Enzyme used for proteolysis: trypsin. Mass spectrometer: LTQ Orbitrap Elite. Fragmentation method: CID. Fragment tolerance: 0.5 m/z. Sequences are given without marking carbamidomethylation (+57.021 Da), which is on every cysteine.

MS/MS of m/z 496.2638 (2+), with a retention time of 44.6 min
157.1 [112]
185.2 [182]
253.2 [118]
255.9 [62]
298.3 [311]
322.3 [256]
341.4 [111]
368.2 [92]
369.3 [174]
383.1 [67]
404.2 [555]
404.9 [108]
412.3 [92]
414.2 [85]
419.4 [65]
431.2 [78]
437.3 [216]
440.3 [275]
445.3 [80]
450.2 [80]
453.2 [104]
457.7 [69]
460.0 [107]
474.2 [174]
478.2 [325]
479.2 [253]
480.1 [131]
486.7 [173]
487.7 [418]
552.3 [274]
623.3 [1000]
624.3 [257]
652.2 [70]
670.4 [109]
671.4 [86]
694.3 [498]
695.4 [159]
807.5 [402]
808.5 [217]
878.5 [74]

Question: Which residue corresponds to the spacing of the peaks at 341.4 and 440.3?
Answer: That is a gap of 98.9, so it matches valine (V) (residue mass 99.1).

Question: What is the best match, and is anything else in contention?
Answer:
1) GGLLVDDFR | 0.99

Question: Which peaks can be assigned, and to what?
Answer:
322.3,y2
341.4,b4
383.1,y6^2
412.3,a5
419.4,y3-H2O
437.3,y3
440.3,b5
487.7,prec-H2O^2
552.3,y4
670.4,b7